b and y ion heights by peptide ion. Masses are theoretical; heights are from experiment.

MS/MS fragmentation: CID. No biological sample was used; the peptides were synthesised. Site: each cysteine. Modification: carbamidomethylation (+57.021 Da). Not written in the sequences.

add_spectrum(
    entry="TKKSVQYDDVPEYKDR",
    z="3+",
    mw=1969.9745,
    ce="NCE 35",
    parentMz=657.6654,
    peaks=[(230.15,5,"b(2)"),(290.15,1,"y(2)"),(291.16,1,"y(4) 2+"),(358.24,2,"b(3)"),(404.20,40,"y(6) 2+"),(418.24,3,"y(3)"),(445.28,3,"b(4)"),(453.74,36,"y(7) 2+"),(475.75,4,"b(8) 2+"),(511.25,4,"y(8) 2+"),(533.26,10,"b(9) 2+"),(544.35,3,"b(5)"),(568.76,10,"y(9) 2+"),(581.30,24,"y(4)"),(582.80,20,"b(10) 2+"),(631.32,3,"b(11) 2+"),(650.30,2,"y(10) 2+"),(672.40,3,"b(6)"),(695.85,2,"b(12) 2+"),(710.35,8,"y(5)"),(714.33,4,"y(11) 2+"),(763.86,6,"y(12) 2+"),(777.38,1,"b(13) 2+"),(807.40,100,"y(6)"),(835.47,2,"b(7)"),(841.43,2,"b(14) 2+"),(871.42,73,"y(14) 2+"),(898.94,11,"b(15) 2+"),(906.47,5,"y(7)"),(935.47,5,"y(15) 2+"),(950.49,5,"b(8)"),(1021.49,5,"y(8)"),(1065.52,15,"b(9)"),(1136.52,2,"y(9)"),(1164.59,15,"b(10)"),(1299.59,1,"y(10)")]
)

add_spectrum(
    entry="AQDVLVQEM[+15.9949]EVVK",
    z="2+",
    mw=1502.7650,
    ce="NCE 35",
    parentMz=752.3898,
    peaks=[(246.18,5,"y(2)"),(315.13,18,"b(3)"),(345.25,4,"y(3)"),(414.20,17,"b(4)"),(439.72,5,"y(7) 2+"),(474.29,9,"y(4)"),(527.28,23,"b(5)"),(595.33,2,"y(10) 2+"),(621.33,18,"y(5)"),(626.35,33,"b(6)"),(652.84,4,"y(11) 2+"),(716.87,1,"y(12) 2+"),(878.43,100,"y(7)"),(883.45,7,"b(8)"),(977.50,93,"y(8)"),(1030.49,7,"b(9)"),(1090.58,75,"y(9)"),(1159.53,7,"b(10)"),(1189.65,12,"y(10)"),(1258.60,17,"b(11)"),(1304.68,25,"y(11)"),(1357.67,26,"b(12)")]
)

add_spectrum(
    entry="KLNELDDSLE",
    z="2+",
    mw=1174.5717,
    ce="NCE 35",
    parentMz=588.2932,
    peaks=[(242.19,1,"b(2)"),(261.14,8,"y(2)"),(348.18,3,"y(3)"),(356.23,3,"b(3)"),(357.20,1,"b(6) 2+"),(458.22,4,"b(8) 2+"),(463.20,8,"y(4)"),(485.27,9,"b(4)"),(514.77,12,"b(9) 2+"),(578.23,11,"y(5)"),(598.36,14,"b(5)"),(691.31,10,"y(6)"),(713.38,16,"b(6)"),(820.36,4,"y(7)"),(828.41,9,"b(7)"),(915.44,28,"b(8)"),(934.40,3,"y(8)"),(1028.53,100,"b(9)")]
)

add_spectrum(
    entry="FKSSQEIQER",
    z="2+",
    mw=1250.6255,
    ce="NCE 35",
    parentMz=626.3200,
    peaks=[(276.17,24,"b(2)"),(304.16,4,"y(2)"),(363.20,5,"b(3)"),(432.22,14,"y(3)"),(450.23,2,"b(4)"),(545.30,12,"y(4)"),(552.79,20,"y(9) 2+"),(578.29,4,"b(5)"),(674.35,14,"y(5)"),(707.34,4,"b(6)"),(802.41,11,"y(6)"),(820.42,6,"b(7)"),(889.44,26,"y(7)"),(948.48,2,"b(8)"),(976.47,100,"y(8)"),(1077.52,4,"b(9)")]
)

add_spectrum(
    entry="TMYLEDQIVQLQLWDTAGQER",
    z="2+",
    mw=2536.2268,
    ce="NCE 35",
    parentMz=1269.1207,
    peaks=[(396.16,1,"b(3)"),(432.22,2,"y(3)"),(489.24,16,"y(4)"),(509.24,4,"b(4)"),(560.28,10,"y(5)"),(638.29,5,"b(5)"),(661.33,33,"y(6)"),(753.31,6,"b(6)"),(772.40,2,"y(13) 2+"),(776.35,63,"y(7)"),(828.94,1,"y(14) 2+"),(881.37,12,"b(7)"),(892.97,4,"y(15) 2+"),(950.48,1,"y(16) 2+"),(962.43,76,"y(8)"),(994.46,44,"b(8)"),(1015.00,3,"y(17) 2+"),(1071.54,5,"y(18) 2+"),(1075.52,76,"y(9)"),(1093.52,35,"b(9)"),(1153.08,4,"y(19) 2+"),(1203.58,100,"y(10)"),(1218.60,5,"y(20) 2+"),(1221.58,27,"b(10)"),(1316.66,67,"y(11)"),(1334.67,34,"b(11)"),(1444.72,69,"y(12)"),(1462.72,21,"b(12)"),(1543.79,53,"y(13)"),(1575.81,30,"b(13)"),(1656.87,13,"y(14)"),(1761.89,20,"b(14)"),(1784.93,6,"y(15)"),(1876.91,6,"b(15)"),(1899.96,7,"y(16)"),(1977.96,6,"b(16)")]
)

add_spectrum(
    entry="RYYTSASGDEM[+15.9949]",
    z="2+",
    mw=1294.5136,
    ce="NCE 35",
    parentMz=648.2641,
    peaks=[(295.10,9,"y(2)"),(320.17,9,"b(2)"),(410.12,7,"y(3)"),(467.14,36,"y(4)"),(483.24,35,"b(3)"),(501.22,3,"b(9) 2+"),(554.18,71,"y(5)"),(565.74,29,"b(10) 2+"),(584.28,59,"b(4)"),(625.21,28,"y(6)"),(671.31,25,"b(5)"),(712.25,32,"y(7)"),(742.35,100,"b(6)"),(813.29,29,"y(8)"),(829.38,65,"b(7)"),(886.41,14,"b(8)"),(976.36,8,"y(9)"),(1001.43,37,"b(9)"),(1130.47,64,"b(10)")]
)

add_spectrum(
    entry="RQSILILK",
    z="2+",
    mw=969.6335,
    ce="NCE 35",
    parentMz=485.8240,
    peaks=[(147.11,10,"y(1)"),(243.15,4,"b(4) 2+"),(260.20,27,"y(2)"),(299.69,3,"b(5) 2+"),(356.23,3,"b(6) 2+"),(372.20,2,"b(3)"),(373.28,8,"y(3)"),(412.77,2,"b(7) 2+"),(598.37,42,"b(5)"),(599.45,11,"y(5)"),(686.48,2,"y(6)"),(711.45,100,"b(6)"),(814.54,2,"y(7)"),(824.54,60,"b(7)")]
)

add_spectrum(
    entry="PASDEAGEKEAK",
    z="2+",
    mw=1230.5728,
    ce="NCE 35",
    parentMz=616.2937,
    peaks=[(218.15,27,"y(2)"),(256.13,10,"b(3)"),(331.18,4,"y(6) 2+"),(347.19,16,"y(3)"),(366.70,16,"y(7) 2+"),(371.16,31,"b(4)"),(475.29,21,"y(4)"),(488.73,6,"y(9) 2+"),(500.20,25,"b(5)"),(532.25,40,"y(10) 2+"),(543.24,24,"b(11) 2+"),(567.77,100,"y(11) 2+"),(571.24,45,"b(6)"),(604.33,24,"y(5)"),(661.35,69,"y(6)"),(732.39,70,"y(7)"),(757.30,37,"b(8)"),(861.43,52,"y(8)"),(885.39,3,"b(9)"),(976.46,16,"y(9)"),(1014.44,58,"b(10)"),(1063.49,78,"y(10)"),(1085.47,33,"b(11)"),(1134.53,10,"y(11)")]
)

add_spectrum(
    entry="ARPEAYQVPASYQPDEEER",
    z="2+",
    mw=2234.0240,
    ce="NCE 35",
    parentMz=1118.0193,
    peaks=[(433.20,11,"y(3)"),(454.24,10,"b(4)"),(525.28,2,"b(5)"),(562.25,63,"y(4)"),(585.80,1,"b(11) 2+"),(660.79,5,"y(11) 2+"),(677.27,3,"y(5)"),(688.34,9,"b(6)"),(710.32,2,"y(12) 2+"),(731.36,1,"b(13) 2+"),(774.33,25,"y(6)"),(816.40,23,"b(7)"),(837.40,1,"b(15) 2+"),(902.39,6,"y(7)"),(915.47,41,"b(8)"),(1004.45,3,"y(17) 2+"),(1012.52,3,"b(9)"),(1030.96,2,"b(18) 2+"),(1065.45,9,"y(8)"),(1082.50,7,"y(18) 2+"),(1083.56,8,"b(10)"),(1152.48,12,"y(9)"),(1170.59,6,"b(11)"),(1223.52,5,"y(10)"),(1320.57,100,"y(11)"),(1333.65,13,"b(12)"),(1419.64,21,"y(12)"),(1461.71,35,"b(13)"),(1547.70,5,"y(13)"),(1558.76,2,"b(14)"),(1673.79,100,"b(15)"),(1710.76,7,"y(14)"),(1781.80,18,"y(15)"),(1802.83,12,"b(16)"),(1931.88,21,"b(17)")]
)

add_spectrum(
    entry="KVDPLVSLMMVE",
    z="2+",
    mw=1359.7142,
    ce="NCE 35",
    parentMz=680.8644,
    peaks=[(247.13,6,"y(2)"),(343.20,4,"b(3)"),(378.17,4,"y(3)"),(492.28,3,"b(9) 2+"),(509.21,7,"y(4)"),(553.33,6,"b(5)"),(557.80,21,"b(10) 2+"),(607.34,100,"b(11) 2+"),(622.29,6,"y(5)"),(652.40,60,"b(6)"),(709.33,33,"y(6)"),(739.43,7,"b(7)"),(808.39,4,"y(7)"),(852.52,11,"b(8)"),(983.56,14,"b(9)"),(1018.53,6,"y(9)"),(1114.60,32,"b(10)"),(1133.56,1,"y(10)"),(1213.67,10,"b(11)")]
)

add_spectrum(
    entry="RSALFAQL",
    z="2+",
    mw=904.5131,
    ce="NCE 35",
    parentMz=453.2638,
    peaks=[(132.10,6,"y(1)"),(244.14,2,"b(2)"),(260.16,16,"y(2)"),(288.17,1,"b(5) 2+"),(315.18,4,"b(3)"),(323.69,65,"b(6) 2+"),(331.20,20,"y(3)"),(387.72,100,"b(7) 2+"),(428.26,20,"b(4)"),(478.27,12,"y(4)"),(575.33,61,"b(5)"),(591.35,1,"y(5)"),(646.37,40,"b(6)"),(662.39,2,"y(6)"),(774.43,67,"b(7)")]
)

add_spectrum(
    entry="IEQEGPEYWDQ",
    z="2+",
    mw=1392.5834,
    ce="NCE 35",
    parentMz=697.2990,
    peaks=[(243.13,4,"b(2)"),(262.10,25,"y(2)"),(371.19,15,"b(3)"),(448.18,51,"y(3)"),(500.24,32,"b(4)"),(557.26,20,"b(5)"),(611.25,93,"y(4)"),(654.31,8,"b(6)"),(740.29,3,"y(5)"),(783.35,100,"b(7)"),(837.34,33,"y(6)"),(894.36,54,"y(7)"),(946.42,67,"b(8)"),(1023.41,29,"y(8)"),(1132.49,55,"b(9)"),(1151.46,2,"y(9)"),(1247.52,38,"b(10)")]
)

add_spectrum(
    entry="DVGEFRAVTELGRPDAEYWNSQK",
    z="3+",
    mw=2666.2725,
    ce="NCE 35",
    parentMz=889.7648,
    peaks=[(362.20,6,"y(3)"),(388.19,1,"b(7) 2+"),(401.17,1,"b(4)"),(437.72,1,"b(8) 2+"),(476.25,4,"y(4)"),(477.72,1,"y(7) 2+"),(548.24,3,"b(5)"),(552.77,3,"b(10) 2+"),(570.75,3,"y(9) 2+"),(609.31,1,"b(11) 2+"),(619.28,4,"y(10) 2+"),(662.33,7,"y(5)"),(697.33,4,"y(11) 2+"),(704.34,8,"b(6)"),(715.87,21,"b(13) 2+"),(725.84,4,"y(12) 2+"),(764.40,18,"b(14) 2+"),(775.37,17,"b(7)"),(782.38,31,"y(13) 2+"),(821.91,100,"b(15) 2+"),(825.39,25,"y(6)"),(846.90,37,"y(14) 2+"),(857.43,45,"b(16) 2+"),(874.44,20,"b(8)"),(897.43,6,"y(15) 2+"),(921.95,25,"b(17) 2+"),(946.96,7,"y(16) 2+"),(954.43,8,"y(7)"),(975.49,4,"b(9)"),(982.48,10,"y(17) 2+"),(1003.48,51,"b(18) 2+"),(1025.47,37,"y(8)"),(1060.53,4,"y(18) 2+"),(1096.52,46,"b(19) 2+"),(1104.53,24,"b(10)"),(1134.06,4,"y(19) 2+"),(1140.50,7,"y(9)"),(1153.55,41,"b(20) 2+"),(1197.06,25,"b(21) 2+"),(1198.59,13,"y(20) 2+"),(1217.62,6,"b(11)"),(1227.10,4,"y(21) 2+"),(1237.55,11,"y(10)"),(1261.09,45,"b(22) 2+"),(1274.64,1,"b(12)"),(1276.63,1,"y(22) 2+"),(1430.74,1,"b(13)")]
)